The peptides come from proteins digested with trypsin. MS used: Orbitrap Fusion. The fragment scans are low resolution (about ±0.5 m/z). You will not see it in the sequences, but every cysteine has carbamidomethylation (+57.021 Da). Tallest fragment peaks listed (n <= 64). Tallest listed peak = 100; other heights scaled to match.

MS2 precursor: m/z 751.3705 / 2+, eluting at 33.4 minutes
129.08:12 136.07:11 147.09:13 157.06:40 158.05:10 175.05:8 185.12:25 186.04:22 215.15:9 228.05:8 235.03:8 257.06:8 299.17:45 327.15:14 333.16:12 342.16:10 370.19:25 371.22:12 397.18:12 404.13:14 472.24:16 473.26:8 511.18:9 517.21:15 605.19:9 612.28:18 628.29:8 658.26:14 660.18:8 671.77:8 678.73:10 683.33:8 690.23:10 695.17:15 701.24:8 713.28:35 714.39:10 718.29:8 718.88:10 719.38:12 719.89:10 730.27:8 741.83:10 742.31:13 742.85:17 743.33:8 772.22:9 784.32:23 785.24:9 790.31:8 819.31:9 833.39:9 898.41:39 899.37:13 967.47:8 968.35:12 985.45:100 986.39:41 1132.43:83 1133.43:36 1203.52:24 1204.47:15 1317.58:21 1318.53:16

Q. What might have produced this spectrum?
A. AINAFSNATTNSYK
ID confidence: near certain, 99%

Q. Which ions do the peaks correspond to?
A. 985.45 (y9), 1132.43 (y10), 299.17 (b3), 986.39 (y9 M+1), 157.06 (a2), 898.41 (y8), 1133.43 (y10 M+1), 713.28 (y6), 370.19 (b4), 185.12 (b2), 1203.52 (y11), 784.32 (y7), 1317.58 (y12), 612.28 (y5), 1318.53 (y12 M+1), 517.21 (b5), 1204.47 (y11 M+1), 742.31 (prec-H2O²⁺), 147.09 (y1), 899.37 (y8 M+1), 129.08 (y1-H2O), 397.18 (y3), 136.07 (Y immonium), 342.16 (a4), 714.39 (y6 M+1), 511.18 (y4), 785.24 (y7 M+1), 701.24 (b7-NH3), 967.47 (y9-H2O), 718.29 (b7)

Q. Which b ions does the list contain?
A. b2, b3, b4, b5 and b7.

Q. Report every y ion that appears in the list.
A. y1, y3, y4, y5, y6, y7, y8, y9, y10, y11 and y12.

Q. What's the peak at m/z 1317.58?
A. The signal at m/z 1317.58 is annotated y12: the last 12 residues (NAFSNATTNSYK), charge 1+.

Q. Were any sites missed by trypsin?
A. No missed sites.